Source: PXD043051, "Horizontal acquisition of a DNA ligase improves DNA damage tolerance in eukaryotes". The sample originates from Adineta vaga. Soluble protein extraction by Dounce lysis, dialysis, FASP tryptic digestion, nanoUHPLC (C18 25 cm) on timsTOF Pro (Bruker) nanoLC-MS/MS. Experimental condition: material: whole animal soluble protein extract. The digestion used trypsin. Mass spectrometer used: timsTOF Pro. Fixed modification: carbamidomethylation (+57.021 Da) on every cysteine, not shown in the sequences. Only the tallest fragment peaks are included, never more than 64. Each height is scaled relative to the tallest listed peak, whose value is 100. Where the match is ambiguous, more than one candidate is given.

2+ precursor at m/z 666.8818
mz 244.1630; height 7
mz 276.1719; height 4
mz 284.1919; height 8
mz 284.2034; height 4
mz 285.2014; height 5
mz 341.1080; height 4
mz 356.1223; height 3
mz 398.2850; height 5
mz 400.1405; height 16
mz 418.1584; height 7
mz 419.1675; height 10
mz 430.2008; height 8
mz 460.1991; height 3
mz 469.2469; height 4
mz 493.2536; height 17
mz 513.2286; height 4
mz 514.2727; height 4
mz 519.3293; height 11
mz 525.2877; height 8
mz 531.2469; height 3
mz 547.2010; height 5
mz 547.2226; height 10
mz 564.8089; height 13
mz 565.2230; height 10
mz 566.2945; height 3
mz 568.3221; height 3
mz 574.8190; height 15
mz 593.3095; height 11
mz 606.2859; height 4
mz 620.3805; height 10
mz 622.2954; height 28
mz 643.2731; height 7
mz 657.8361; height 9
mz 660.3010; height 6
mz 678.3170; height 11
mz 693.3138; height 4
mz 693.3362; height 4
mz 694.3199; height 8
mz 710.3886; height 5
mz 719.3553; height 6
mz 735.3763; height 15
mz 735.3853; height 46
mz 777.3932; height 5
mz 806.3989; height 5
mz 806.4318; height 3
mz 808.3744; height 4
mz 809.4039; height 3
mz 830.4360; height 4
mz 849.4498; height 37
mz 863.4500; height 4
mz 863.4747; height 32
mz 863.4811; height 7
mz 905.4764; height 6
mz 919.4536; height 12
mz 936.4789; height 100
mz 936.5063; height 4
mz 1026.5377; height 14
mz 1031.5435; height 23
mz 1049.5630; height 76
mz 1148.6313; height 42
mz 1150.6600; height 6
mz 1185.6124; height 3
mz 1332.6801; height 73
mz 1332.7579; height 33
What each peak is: 244.1630 = y2, 519.3293 = y4, 620.3805 = y5, 849.4498 = y7, 936.4789 = y8, 1049.5630 = y9, 525.2877 = y9++, 1148.6313 = y10, 574.8190 = y10++, 919.4536 = y8-NH3, 1031.5435 = y9-H2O, 1332.7579 = prec, 276.1719 = internal FK, 418.1584 = internal SNDT
Putative peptide: AIVISNDTFKPK
Match probability: 50%
Alternatives: AIVLSNDTFKPK 50%
Mass alone cannot separate the I and L versions.
Observed mass: 1331.749 Da